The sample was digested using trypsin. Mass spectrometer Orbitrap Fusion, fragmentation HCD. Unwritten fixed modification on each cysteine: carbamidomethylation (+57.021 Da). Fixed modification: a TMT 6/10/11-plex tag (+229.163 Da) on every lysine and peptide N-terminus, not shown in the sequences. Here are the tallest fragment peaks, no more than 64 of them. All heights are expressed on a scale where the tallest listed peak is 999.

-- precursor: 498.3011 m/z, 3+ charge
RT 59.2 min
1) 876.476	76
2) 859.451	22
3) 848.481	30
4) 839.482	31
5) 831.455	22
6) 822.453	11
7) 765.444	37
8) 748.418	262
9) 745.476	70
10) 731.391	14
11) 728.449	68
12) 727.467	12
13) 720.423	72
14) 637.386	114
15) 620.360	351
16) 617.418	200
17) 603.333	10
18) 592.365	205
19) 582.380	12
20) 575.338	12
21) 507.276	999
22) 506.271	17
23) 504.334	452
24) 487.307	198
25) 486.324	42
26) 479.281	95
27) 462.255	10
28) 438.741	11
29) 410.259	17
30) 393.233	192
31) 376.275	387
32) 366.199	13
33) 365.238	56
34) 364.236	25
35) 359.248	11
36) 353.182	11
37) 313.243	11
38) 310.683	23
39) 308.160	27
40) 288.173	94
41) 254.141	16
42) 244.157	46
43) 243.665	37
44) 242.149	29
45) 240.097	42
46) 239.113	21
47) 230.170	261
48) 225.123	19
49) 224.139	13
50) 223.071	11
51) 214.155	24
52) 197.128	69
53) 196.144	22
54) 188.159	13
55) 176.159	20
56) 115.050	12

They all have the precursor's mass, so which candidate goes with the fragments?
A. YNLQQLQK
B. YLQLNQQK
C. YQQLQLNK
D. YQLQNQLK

YNLQQLQK, labeled A.

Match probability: 99%
Fragment assignments:
376.275 y1
504.334 y2
617.418 y3
745.476 y4
393.233 b1
507.276 b2
620.360 b3
748.418 b4
876.476 b5
359.248 y1-NH3
486.324 y2-H2O
487.307 y2-NH3
244.157 y2-NH3++
727.467 y4-H2O
728.449 y4-NH3
603.333 b3-NH3
731.391 b4-NH3
859.451 b5-NH3
365.238 a1
479.281 a2
592.365 a3
720.423 a4
848.481 a5
214.155 internal-LQ-CO
242.149 internal-LQ
230.170 intact tag